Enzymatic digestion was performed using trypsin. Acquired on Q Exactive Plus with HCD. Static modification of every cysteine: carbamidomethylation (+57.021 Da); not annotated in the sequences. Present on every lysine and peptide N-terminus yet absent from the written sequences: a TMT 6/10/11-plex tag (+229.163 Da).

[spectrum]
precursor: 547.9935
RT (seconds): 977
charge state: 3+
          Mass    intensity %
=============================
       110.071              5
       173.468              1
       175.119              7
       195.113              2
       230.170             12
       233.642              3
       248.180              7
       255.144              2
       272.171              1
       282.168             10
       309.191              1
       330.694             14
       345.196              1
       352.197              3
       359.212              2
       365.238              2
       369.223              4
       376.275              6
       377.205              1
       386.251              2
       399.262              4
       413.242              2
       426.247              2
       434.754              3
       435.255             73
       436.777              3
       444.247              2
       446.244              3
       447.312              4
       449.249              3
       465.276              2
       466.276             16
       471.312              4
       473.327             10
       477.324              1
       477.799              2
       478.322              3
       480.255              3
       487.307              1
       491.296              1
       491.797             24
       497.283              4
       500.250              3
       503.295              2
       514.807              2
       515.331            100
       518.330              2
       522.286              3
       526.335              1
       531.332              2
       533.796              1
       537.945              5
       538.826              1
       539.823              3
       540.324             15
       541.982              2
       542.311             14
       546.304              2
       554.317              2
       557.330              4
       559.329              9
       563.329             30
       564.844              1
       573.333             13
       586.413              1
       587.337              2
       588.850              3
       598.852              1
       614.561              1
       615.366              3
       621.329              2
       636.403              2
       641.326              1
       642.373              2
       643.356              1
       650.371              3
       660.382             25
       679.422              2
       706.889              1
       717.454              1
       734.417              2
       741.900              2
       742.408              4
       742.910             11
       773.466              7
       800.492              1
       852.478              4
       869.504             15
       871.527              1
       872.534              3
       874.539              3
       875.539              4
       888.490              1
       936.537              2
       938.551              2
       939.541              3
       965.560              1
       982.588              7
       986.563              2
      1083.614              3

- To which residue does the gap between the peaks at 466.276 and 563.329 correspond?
  The distance between the peaks is 97.053, which fits the residue mass of proline (P), 97.053.

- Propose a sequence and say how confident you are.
  RGPLTDLPPPPPR
Estimated probability: 0.99
Next best: n/a

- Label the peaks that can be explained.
  y1 (175.119) | internal PP (195.113) | intact tag (230.170) | y4++ (233.642) | y2-NH3 (255.144) | y2 (272.171) | y5++ (282.168) | y6++ (330.694) | y3-NH3 (352.197) | y3 (369.223) | b6-H2O++ (426.247) | b6++ (435.255) | y4-NH3 (449.249) | y4 (466.276) | b7++ (491.797) | b8++ (540.324) | precursor-NH3+++ (542.311) | y5-NH3 (546.304) | y5 (563.329) | b9++ (588.850) | b4-NH3 (636.403) | y6-NH3 (643.356) | y6 (660.382) | y7 (773.466) | b6-NH3 (852.478) | b6 (869.504) | y8 (888.490) | b7-NH3 (965.560) | b7 (982.588)